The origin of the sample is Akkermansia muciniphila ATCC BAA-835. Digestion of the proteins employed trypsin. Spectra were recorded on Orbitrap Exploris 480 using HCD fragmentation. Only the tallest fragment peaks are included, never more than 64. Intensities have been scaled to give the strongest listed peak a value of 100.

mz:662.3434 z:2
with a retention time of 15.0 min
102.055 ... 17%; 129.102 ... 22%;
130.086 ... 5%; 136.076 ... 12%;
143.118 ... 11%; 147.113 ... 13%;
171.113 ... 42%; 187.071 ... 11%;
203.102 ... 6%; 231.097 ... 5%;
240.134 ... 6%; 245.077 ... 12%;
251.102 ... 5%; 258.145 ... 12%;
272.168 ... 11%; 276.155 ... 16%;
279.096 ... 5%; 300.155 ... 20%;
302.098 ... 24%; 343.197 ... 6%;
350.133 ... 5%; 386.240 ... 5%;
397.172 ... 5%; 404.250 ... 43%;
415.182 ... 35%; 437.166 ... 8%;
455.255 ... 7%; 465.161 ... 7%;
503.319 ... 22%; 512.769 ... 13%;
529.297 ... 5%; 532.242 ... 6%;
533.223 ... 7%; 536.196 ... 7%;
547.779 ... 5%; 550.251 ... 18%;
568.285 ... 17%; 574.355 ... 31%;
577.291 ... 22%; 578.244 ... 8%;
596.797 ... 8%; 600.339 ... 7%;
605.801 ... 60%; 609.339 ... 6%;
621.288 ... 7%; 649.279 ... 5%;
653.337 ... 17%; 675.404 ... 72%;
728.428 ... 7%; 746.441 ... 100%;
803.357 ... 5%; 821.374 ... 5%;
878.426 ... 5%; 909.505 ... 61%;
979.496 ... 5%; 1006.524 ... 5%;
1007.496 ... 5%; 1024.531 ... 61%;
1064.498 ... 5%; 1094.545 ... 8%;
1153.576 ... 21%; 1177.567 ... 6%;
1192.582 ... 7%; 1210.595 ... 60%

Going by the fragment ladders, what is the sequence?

The precursor sits at m/z 662.3434 with charge 2+, so the neutral mass is 1322.672 Da.

From the C-terminus, the y series, with water plus one proton (19.018) as its origin:
y1 147.113: +128.095 = K
y2 276.155: +129.042 = E
y3 404.250: +128.095 = K
y4 503.319: +99.069 = V
y5 574.355: +71.036 = A
y6 675.404: +101.049 = T
y7 746.441: +71.037 = A
y8 909.505: +163.064 = Y
y9 1024.531: +115.026 = D
y10 1153.576: +129.045 = E
y11 1210.595: +57.019 = G
From the last y ion up to MH+: 113.08 = L/I

b series | from N-terminus | start H+ (1.007):
b2 171.113: +170.106 = a gap that may be A + V, or G + L/I (this step gives no order)
b3 300.155: +129.042 = E
b4 415.182: +115.027 = D
b5 578.244: +163.062 = Y
b6 649.279: +71.035 = A
b8 821.374: +172.095 = a gap that may be A + T (this step gives no order)
b? 1177.567: +356.193 = a gap, left open
Mass difference, last b ion to MH+ minus H2O: 128.10 = K

The assignment is LGEDYATAVKEK, and calculation gives its mass as 1322.672 Da. Telling L from I takes more than these masses.

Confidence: 99%
Assigned peaks:
102.055,E immonium
129.102,y(1)-H2O
130.086,y(1)-NH3
136.076,Y immonium
143.118,a(2)
147.113,y(1)
171.113,b(2)
187.071,internal GE
245.077,internal ED
251.102,internal DY-CO
258.145,y(2)-H2O
276.155,y(2)
279.096,internal DY
300.155,b(3)
302.098,internal GED
343.197,internal ATAV
350.133,internal DYA
386.240,y(3)-H2O
397.172,b(4)-H2O
404.250,y(3)
415.182,b(4)
455.255,y(8)++
465.161,internal GEDY
503.319,y(4)
512.769,y(9)++
550.251,a(5)
568.285,y(10)-H2O++
574.355,y(5)
577.291,y(10)++
578.244,b(5)
596.797,y(11)-H2O++
605.801,y(11)++
621.288,a(6)
649.279,b(6)
653.337,prec-H2O++
675.404,y(6)
728.428,y(7)-H2O
746.441,y(7)
803.357,b(8)-H2O
821.374,b(8)
909.505,y(8)
1006.524,y(9)-H2O
1007.496,y(9)-NH3
1024.531,y(9)
1153.576,y(10)
1177.567,b(11)
1192.582,y(11)-H2O
1210.595,y(11)